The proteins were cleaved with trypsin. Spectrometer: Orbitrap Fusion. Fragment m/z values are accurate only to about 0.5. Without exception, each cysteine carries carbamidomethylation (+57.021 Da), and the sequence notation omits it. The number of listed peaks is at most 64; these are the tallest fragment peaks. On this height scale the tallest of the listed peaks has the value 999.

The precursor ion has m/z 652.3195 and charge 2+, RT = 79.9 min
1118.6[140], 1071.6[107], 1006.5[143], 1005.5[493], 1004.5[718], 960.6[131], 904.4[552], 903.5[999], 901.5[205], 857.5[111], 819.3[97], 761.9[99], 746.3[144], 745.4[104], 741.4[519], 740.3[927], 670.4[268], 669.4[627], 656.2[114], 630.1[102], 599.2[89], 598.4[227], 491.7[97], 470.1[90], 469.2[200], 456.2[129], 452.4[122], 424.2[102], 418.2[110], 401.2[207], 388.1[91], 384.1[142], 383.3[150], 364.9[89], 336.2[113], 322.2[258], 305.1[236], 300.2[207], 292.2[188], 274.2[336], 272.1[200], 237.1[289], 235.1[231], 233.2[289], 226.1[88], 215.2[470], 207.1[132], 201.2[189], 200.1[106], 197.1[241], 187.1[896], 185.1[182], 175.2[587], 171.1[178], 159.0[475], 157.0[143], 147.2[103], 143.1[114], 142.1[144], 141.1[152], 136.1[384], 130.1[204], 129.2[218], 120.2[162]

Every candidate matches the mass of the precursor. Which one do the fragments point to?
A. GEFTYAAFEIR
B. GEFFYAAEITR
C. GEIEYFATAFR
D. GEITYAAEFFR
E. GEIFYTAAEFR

D

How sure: 0.85
Next best: AEVTYAAEFFR [0.10]
Fragment ions (first sequence): 120.2 -> imm. F; 136.1 -> imm. Y; 159.0 -> a2+; 175.2 -> y1+; 187.1 -> b2+; 272.1 -> a3+; 300.2 -> b3+; 322.2 -> y2+; 383.3 -> b4-H2O+; 401.2 -> b4+; 469.2 -> y3+; 598.4 -> y4+; 599.2 -> y4+ isotope; 669.4 -> y5+; 670.4 -> y5+ isotope; 740.3 -> y6+; 741.4 -> y6+ isotope; 903.5 -> y7+; 904.4 -> y7+ isotope; 1004.5 -> y8+; 1005.5 -> y8+ isotope